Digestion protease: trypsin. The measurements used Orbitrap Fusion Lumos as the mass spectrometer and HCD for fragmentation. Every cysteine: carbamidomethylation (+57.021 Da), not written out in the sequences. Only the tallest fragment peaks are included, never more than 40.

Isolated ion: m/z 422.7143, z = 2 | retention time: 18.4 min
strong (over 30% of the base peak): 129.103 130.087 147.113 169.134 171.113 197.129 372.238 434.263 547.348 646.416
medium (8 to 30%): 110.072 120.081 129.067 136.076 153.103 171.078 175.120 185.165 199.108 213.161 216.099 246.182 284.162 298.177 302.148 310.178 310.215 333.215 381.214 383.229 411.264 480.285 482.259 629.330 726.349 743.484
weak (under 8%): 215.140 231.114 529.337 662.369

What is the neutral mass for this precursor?
The value is 843.414 Da, the product of (m/z − 1.00728) and 2.

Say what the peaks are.
y1 147.11 | y1-H2O 129.10 | y1-NH3 130.09 | y2 310.18 | imm F 120.08 | y5 629.33 | y3 381.21 | b2 216.10 | imm Y 136.08 | y4 482.26 | y6-NH3 726.35

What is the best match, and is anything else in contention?
TNFTAYK, probability 99%

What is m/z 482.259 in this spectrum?
The peak at m/z 482.259 is assigned to y4, which represents the last 4 residues (TAYK), charge 1+.